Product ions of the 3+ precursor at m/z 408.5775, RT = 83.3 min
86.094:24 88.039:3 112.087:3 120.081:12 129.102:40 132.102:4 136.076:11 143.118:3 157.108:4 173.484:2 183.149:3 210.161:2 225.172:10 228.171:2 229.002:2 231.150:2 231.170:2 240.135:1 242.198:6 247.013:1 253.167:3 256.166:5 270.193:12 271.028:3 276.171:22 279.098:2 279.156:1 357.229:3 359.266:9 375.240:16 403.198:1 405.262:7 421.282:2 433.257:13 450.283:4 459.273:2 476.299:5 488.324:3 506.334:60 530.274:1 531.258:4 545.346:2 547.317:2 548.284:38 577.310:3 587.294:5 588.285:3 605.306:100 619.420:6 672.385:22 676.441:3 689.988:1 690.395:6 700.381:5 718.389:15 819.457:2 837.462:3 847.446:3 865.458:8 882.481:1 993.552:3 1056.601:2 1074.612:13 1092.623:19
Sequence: RLYDGLFKVI (secure, 99%)
Modified residues: none | Share of listed intensity explained: 74% | Bond coverage: 8 of 9 | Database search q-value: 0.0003 | Species: Homo sapiens | Stretches of unproven order: R1-L2
Fragment assignments: immonium D = 88.04; immonium R-17 = 112.09; immonium F = 120.08; y1 = 132.10; immonium Y = 136.08; KV internal = 228.17; y2 = 231.17; a2 = 242.20; b2-17 = 253.17; b2 = 270.19; FK internal = 276.17; YD internal = 279.10; y3 = 359.27; FKV internal = 375.24; a3 = 405.26; b3 = 433.26; y4-18 = 488.32; y4 = 506.33; b4-18 = 530.27; b4-17 = 531.26; b4 = 548.28; a5 = 577.31; b5-18 = 587.29; b5-17 = 588.29; b5 = 605.31; y5 = 619.42; y6 = 676.44; a6 = 690.40; b6-18 = 700.38; b6 = 718.39; a7 = 837.46; b7-18 = 847.45; b7 = 865.46; b8 = 993.55; b9-18 = 1074.61; b9 = 1092.62

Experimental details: organism=Homo sapiens. Conditions of this sample: run type: fraction series; strain: SK-N-MC expressing HLA-A*02:01; material: cells; health: Ewing sarcoma; treatment: untreated; extract: HLA class I peptides (bb7.2 immunoprecipitation); fraction: 6. Keep in mind that nobody digested this sample with a protease before measuring it. Acquisition was done on Orbitrap Fusion.